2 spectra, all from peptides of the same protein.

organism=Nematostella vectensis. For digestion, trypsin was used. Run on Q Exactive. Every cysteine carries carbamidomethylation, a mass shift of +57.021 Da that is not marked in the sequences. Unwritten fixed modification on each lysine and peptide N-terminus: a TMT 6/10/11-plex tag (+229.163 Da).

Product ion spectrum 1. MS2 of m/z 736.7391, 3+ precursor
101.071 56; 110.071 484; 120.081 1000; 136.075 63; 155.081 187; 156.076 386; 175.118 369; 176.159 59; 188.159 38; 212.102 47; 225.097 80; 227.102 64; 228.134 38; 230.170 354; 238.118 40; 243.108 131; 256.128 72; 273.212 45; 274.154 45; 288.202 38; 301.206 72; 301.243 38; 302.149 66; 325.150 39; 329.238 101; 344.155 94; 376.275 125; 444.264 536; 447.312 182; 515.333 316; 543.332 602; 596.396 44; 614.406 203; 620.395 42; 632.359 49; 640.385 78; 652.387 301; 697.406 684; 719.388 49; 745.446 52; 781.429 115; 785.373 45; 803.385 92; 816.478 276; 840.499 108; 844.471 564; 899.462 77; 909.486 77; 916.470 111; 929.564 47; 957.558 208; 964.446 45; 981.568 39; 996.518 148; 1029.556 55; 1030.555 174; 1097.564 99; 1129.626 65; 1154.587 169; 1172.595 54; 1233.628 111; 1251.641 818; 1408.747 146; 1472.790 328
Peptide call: VDVPGFLPGTSQEHGGIIR
Match confidence: confident
Other contenders: none found
Assigned peaks: imm(F) = 120.081 | y12+ = 1251.641 | b5+ = 697.406 | b3+ = 543.332 | b6+ = 844.471 | b2+ = 444.264 | imm(H) = 110.071 | y1+ = 175.118 | intact tag = 230.170 | y5+ = 515.333 | y6+ = 652.387 | a6+ = 816.478 | b7+ = 957.558 | PG internal = 155.081 | y11+ = 1154.587 | y9+ = 996.518 | y7+ = 781.429 | y12-H2O+ = 1233.628 | b1+ = 329.238 | y10+ = 1097.564 | b4+ = 640.385 | y8+ = 909.486 | PGT internal = 256.128 | PGF internal = 302.149 | imm(Q) = 101.071 | a7+ = 929.564 | PGT-H2O internal = 238.118 | GGI internal = 228.134 | y2+ = 288.202 | a1+ = 301.243

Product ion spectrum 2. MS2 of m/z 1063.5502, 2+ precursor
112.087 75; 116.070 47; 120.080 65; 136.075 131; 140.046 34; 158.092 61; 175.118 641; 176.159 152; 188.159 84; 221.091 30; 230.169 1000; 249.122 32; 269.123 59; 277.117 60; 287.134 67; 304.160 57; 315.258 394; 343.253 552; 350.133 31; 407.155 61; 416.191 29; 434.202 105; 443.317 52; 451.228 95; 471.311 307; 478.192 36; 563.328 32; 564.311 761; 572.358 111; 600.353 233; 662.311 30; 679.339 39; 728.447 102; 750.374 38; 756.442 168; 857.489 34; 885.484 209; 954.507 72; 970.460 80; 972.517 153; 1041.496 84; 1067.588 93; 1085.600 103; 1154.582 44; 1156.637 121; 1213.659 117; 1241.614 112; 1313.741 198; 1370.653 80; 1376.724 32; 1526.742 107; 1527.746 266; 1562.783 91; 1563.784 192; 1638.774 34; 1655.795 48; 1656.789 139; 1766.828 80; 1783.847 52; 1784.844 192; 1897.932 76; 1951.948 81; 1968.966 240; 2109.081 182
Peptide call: IQEGVESLAGYADIFQ(deam)R
Match confidence: confident
Other contenders: none found
Assigned peaks: intact tag = 230.169 | y4+ = 564.311 | y1+ = 175.118 | b1+ = 343.253 | a1+ = 315.258 | b2+ = 471.311 | b3+ = 600.353 | b6+ = 885.484 | b5+ = 756.442 | b7+ = 972.517 | imm(Y) = 136.075 | b9+ = 1156.637 | b10+ = 1213.659 | y11+ = 1241.614 | a3+ = 572.358 | y14+ = 1526.742 | y3-NH3+ = 434.202 | b8+ = 1085.600 | a5+ = 728.447 | y3+ = 451.228 | b8-H2O+ = 1067.588 | b13+ = 1562.783 | y9+ = 1041.496 | y8+ = 970.460 | y16-NH3+ = 1766.828 | y12+ = 1370.653 | imm(R-NH3) = 112.087 | b7-H2O+ = 954.507 | y2-NH3+ = 287.134 | imm(F) = 120.080 | y1-NH3+ = 158.092 | GYAD internal = 407.155 | FQ(deam) internal = 277.117 | y2+ = 304.160 | a2+ = 443.317 | y16+ = 1783.847 | y15+ = 1655.795 | y10+ = 1154.582 | y5+ = 679.339 | y6+ = 750.374 | a6+ = 857.489 | b11+ = 1376.724 | FQ(deam)-CO internal = 249.122 | YAD internal = 350.133 | GY internal = 221.091 | y5-NH3+ = 662.311

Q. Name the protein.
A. Propionyl-CoA carboxylase beta chain, mitochondrial (NEMVEDRAFT_v1g188859, A7SED5).

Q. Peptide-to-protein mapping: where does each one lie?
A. IQEGVESLAGYADIFQR (174-190), VDVPGFLPGTSQEHGGIIR (400-418).

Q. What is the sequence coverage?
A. A total of 36 of 547 residues (7%).